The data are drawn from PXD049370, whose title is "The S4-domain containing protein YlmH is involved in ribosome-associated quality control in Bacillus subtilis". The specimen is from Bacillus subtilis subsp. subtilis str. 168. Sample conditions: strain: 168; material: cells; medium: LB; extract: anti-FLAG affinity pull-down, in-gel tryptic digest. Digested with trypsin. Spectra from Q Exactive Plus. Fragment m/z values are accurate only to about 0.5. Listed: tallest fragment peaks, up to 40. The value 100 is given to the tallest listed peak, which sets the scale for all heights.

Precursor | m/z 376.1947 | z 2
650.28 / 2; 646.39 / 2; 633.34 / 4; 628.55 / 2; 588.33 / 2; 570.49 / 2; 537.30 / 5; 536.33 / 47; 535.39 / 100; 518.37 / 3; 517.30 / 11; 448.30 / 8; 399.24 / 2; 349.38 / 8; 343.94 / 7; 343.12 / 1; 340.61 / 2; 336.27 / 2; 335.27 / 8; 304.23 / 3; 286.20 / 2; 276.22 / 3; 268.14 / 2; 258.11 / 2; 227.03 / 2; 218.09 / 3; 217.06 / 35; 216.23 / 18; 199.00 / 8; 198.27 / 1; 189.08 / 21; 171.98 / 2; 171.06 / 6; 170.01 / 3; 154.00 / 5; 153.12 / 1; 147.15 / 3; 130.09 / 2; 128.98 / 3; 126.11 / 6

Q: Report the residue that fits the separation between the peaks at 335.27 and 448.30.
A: Measured gap 113.03 versus residue mass 113.08: a match to leucine or isoleucine (L/I).

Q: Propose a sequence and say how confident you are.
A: SESLSTK - highly likely

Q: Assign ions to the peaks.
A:
147.15 → y1
189.08 → a2
199.00 → b2-H2O
217.06 → b2
276.22 → a3
286.20 → b3-H2O
304.23 → b3
335.27 → y3
399.24 → b4-H2O
448.30 → y4
517.30 → y5-H2O
535.39 → y5
536.33 → y5 13C
646.39 → y6-H2O

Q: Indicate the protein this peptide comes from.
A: Methyl-accepting chemotaxis protein McpC (mcpC, P54576), residues 405 to 411.